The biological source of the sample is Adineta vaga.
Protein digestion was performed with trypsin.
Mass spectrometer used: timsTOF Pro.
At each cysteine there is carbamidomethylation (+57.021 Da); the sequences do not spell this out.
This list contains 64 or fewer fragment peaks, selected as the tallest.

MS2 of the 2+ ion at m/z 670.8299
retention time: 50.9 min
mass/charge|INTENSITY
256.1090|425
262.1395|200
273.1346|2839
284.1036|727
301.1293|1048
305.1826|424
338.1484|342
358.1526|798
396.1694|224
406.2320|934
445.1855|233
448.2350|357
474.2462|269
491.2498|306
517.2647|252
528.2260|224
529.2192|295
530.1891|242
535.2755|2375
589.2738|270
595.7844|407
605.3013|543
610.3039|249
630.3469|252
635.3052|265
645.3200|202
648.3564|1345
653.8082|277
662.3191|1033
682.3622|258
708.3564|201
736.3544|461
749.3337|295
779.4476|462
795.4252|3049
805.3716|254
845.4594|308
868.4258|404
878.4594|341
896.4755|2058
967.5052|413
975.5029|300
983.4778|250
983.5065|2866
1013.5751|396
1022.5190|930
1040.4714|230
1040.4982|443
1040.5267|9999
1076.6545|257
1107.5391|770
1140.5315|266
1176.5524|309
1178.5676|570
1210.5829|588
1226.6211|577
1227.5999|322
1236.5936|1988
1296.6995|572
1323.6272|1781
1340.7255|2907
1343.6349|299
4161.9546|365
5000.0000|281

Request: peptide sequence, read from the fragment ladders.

The precursor's neutral mass is 1339.645 Da, given m/z 670.8299 and charge 2+.

y ladder (C-terminus first), start = water + proton (19.018):
y ion 305.1826: +286.1648 = a gap that this step does not resolve
y ion 406.2320: +101.0494 = T
y ion 535.2755: +129.0435 = E
y ion 648.3564: +113.0809 = L/I
y ion 795.4252: +147.0688 = F
y ion 896.4755: +101.0503 = T
y ion 983.5065: +87.0310 = S
y ion 1040.5267: +57.0202 = G
y ion 1226.6211: +186.0944 = W
Remaining mass between the last y ion and MH+: 114.03 = N

Reading from the N-terminal end, the b series starts at a proton (1.007):
b2 301.1293: +300.1220 = a gap that could be H + Y, or N + W
b3 358.1526: +57.0233 = G
b4 445.1855: +87.0329 = S

These singly charged ions give only part of the sequence: NWGSTFLET[gap 286.1648]. I and L are not distinguished.

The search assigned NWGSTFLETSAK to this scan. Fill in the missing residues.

SAK accounts for the 286.1648 gap (calc. 286.164).
Peptide mass: 1339.641 Da (calculated).

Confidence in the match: confident, 99%
Assignments: 305.1826 y3, 406.2320 y4, 535.2755 y5, 648.3564 y6, 795.4252 y7, 896.4755 y8, 983.5065 y9, 1040.5267 y10, 1226.6211 y11, 301.1293 b2, 358.1526 b3, 445.1855 b4, 517.2647 y5-H2O, 630.3469 y6-H2O, 878.4594 y8-H2O, 1022.5190 y10-H2O, 605.3013 y11-NH3++, 284.1036 b2-NH3, 528.2260 b5-H2O, 1176.5524 b11-H2O, 273.1346 a2, 662.3191 precursor-NH3++, 491.2498 int TFLE